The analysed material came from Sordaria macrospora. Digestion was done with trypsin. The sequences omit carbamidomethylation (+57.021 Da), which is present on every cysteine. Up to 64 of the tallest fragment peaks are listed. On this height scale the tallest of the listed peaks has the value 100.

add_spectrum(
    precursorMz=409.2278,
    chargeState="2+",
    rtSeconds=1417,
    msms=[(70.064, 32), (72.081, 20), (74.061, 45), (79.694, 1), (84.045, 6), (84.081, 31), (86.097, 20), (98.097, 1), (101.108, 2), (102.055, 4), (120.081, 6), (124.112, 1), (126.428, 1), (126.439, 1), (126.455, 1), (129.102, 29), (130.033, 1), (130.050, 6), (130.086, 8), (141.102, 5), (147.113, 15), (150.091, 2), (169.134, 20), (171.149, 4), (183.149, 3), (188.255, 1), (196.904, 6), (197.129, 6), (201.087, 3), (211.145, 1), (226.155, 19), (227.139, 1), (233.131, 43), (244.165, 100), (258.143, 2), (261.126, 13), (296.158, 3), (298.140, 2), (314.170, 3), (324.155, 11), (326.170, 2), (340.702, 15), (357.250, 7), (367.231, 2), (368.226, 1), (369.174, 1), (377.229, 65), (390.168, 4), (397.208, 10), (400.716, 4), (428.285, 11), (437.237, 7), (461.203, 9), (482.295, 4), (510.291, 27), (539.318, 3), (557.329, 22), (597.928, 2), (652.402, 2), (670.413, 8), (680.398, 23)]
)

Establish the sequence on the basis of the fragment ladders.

The precursor at m/z 409.2278 with charge 2+ has a neutral mass of 816.441 Da.

y fragments, read from the C-terminus, starting with one water and one proton (19.018):
y1 147.113: +128.095 = K
y2 244.165: +97.052 = P
y3 357.250: +113.085 = L/I
y4 428.285: +71.035 = A
y5 557.329: +129.044 = E
y6 670.413: +113.084 = L/I
Gap from the last y ion to MH+: 147.04 = M(+15.99)

b series, read from the N-terminus, beginning at a proton (1.007):
b2 261.126: +260.119 = perhaps L/I + M(+15.99), or P + Y (order unknown)
b3 390.168: +129.042 = E
b4 461.203: +71.035 = A
The gap from the last b ion to the whole peptide (MH+, less water) is 338.23, which corresponds to a gap, left open

The matching peptide is M[Oxidation]LEALPK; 816.442 Da is its calculated mass. Note that the steps do not separate L from I.

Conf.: 99%
Marked peaks:
immonium P 70.064
immonium E-H2O 84.045
immonium K-NH3 84.081
immonium L/I 86.097
immonium K 101.108
immonium E 102.055
y_1-H2O 129.102
y_1-NH3 130.086
y_1 147.113
internal LP-CO 183.149
b_2-CH4SO 197.129
internal EA 201.087
internal LP 211.145
y_2-H2O 226.155
y_2-NH3 227.139
a_2 233.131
y_2 244.165
b_2 261.126
internal LEA-H2O 296.158
internal LEA 314.170
b_3-CH4SO 326.170
y_3 357.250
precursor-CH4SO²⁺ 377.229
b_3 390.168
b_4-CH4SO 397.208
precursor-NH3²⁺ 400.716
y_4 428.285
b_4 461.203
b_5-CH4SO 510.291
y_5-H2O 539.318
y_5 557.329
y_6-H2O 652.402
y_6 670.413